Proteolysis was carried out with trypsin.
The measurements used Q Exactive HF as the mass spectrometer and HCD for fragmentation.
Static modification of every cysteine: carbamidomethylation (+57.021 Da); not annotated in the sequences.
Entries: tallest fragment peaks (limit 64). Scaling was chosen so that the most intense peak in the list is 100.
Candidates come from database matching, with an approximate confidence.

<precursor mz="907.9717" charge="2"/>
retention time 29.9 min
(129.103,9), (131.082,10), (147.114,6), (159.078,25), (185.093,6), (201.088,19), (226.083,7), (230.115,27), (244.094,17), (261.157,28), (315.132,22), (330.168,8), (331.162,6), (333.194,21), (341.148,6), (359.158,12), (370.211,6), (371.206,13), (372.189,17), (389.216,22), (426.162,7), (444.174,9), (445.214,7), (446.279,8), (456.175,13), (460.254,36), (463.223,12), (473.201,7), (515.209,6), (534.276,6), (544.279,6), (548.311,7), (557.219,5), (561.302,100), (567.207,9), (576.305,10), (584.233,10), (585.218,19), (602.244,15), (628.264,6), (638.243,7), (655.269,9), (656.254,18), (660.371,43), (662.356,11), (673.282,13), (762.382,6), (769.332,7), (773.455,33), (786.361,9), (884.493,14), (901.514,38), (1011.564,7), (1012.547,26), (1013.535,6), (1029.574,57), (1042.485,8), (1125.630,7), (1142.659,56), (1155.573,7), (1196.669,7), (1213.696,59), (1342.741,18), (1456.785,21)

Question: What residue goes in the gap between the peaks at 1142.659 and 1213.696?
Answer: They sit 71.037 apart, and that matches alanine (A) (residue mass 71.037).

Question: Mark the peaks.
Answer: 561.302 -> y5; 1213.696 -> y11; 1029.574 -> y9; 1142.659 -> y10; 660.371 -> y6; 901.514 -> y8; 460.254 -> y4; 773.455 -> y7; 261.157 -> y2; 230.115 -> b3; 1012.547 -> y9-NH3; 159.078 -> b2; 315.132 -> int. AEN; 389.216 -> y3; 1456.785 -> y13; 201.088 -> int. AE; 585.218 -> b6-NH3; 1342.741 -> y12; 656.254 -> b7-NH3; 244.094 -> int. EN; 372.189 -> y3-NH3; 602.244 -> b6; 884.493 -> y8-NH3; 371.206 -> y3-H2O; 456.175 -> b5-NH3; 673.282 -> b7; 359.158 -> b4; 584.233 -> b6-H2O; 131.082 -> a2; 655.269 -> b7-H2O; 786.361 -> b8; 129.103 -> y1-H2O; 444.174 -> int. AENE; 1042.485 -> b10; 1155.573 -> b11; 473.201 -> b5; 1196.669 -> y11-NH3; 1011.564 -> y9-H2O; 1125.630 -> y10-NH3; 226.083 -> int. EN-H2O; 147.114 -> y1; 341.148 -> b4-H2O; 544.279 -> y5-NH3; 370.211 -> int. LQQ; 331.162 -> a4

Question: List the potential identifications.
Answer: SAAENEALQQLVTAQNK (99%)

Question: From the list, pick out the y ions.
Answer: y1, y2, y3, y4, y5, y6, y7, y8, y9, y10, y11, y12 and y13.

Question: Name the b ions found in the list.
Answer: b2, b3, b4, b5, b6, b7, b8, b10 and b11.